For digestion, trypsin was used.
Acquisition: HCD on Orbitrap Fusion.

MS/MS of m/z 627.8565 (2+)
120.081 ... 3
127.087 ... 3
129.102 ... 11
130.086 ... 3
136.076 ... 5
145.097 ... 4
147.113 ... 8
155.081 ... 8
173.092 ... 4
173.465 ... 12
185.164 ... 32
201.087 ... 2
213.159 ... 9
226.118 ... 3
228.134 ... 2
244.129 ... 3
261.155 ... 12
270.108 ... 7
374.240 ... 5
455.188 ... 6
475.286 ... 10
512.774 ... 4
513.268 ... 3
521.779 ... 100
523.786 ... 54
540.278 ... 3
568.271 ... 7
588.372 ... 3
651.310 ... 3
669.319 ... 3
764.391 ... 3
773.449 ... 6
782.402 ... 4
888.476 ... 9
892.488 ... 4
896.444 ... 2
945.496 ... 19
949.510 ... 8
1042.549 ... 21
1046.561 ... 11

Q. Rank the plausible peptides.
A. LVPGDGQITINK
Estimated confidence: very high
Could also be: none

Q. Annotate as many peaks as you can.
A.
127.09 → int. PG-CO
129.10 → y1-H2O
130.09 → y1-NH3
147.11 → y1
155.08 → int. PG
185.16 → a2
213.16 → b2
228.13 → int. IN
244.13 → y2-NH3
261.16 → y2
270.11 → int. PGD
374.24 → y3
455.19 → int. PGDGQ
475.29 → y4
512.77 → y10-H2O 2+
513.27 → y10-NH3 2+
521.78 → y10 2+
568.27 → int. PGDGQI
588.37 → y5
773.45 → y7
888.48 → y8
945.50 → y9
1042.55 → y10

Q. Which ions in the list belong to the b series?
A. b2.

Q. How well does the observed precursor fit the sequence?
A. The m/z calculates to 627.8563, so the error is +0.4 ppm.

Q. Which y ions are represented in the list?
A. y1, y2, y3, y4, y5, y7, y8, y9 and y10.